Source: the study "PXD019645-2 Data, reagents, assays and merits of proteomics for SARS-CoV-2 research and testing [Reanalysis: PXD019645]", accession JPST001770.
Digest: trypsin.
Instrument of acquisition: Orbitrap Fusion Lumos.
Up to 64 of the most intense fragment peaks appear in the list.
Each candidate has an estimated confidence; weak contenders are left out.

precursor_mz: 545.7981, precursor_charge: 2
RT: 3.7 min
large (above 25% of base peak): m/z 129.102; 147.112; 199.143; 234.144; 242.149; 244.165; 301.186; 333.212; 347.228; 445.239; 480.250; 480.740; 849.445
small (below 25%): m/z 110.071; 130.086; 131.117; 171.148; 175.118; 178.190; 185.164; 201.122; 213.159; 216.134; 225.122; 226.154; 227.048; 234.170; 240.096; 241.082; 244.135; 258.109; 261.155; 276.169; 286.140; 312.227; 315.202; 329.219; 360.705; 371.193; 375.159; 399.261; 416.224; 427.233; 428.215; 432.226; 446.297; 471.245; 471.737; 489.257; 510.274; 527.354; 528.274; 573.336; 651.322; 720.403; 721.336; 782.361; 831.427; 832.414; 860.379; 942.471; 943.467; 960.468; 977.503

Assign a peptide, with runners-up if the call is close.
IQEFKPSNK (0.99)

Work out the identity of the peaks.
| m/z | ion |
|---|---|
| 147.112 | y1 |
| 261.155 | y2 |
| 445.239 | y4 |
| 573.336 | y5 |
| 720.403 | y6 |
| 360.705 | y6²⁺ |
| 849.445 | y7 |
| 977.503 | y8 |
| 489.257 | y8²⁺ |
| 242.149 | b2 |
| 371.193 | b3 |
| 129.102 | y1-H2O |
| 130.086 | y1-NH3 |
| 427.233 | y4-H2O |
| 428.215 | y4-NH3 |
| 831.427 | y7-H2O |
| 832.414 | y7-NH3 |
| 416.224 | y7-H2O²⁺ |
| 960.468 | y8-NH3 |
| 480.250 | y8-H2O²⁺ |
| 480.740 | y8-NH3²⁺ |
| 225.122 | b2-NH3 |
| 226.154 | int KP |
| 240.096 | int QE-H2O |
| 258.109 | int QE |
| 276.169 | int FK |

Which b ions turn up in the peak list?
b2 and b3.

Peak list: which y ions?
y1, y2, y4, y5, y6, y7 and y8.

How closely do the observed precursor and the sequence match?
The m/z should be 545.7982 in theory, so the error is -0.2 ppm.

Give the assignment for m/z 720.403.
The peak at m/z 720.403 comes from y6, that is, the last 6 residues (FKPSNK), charge 1+.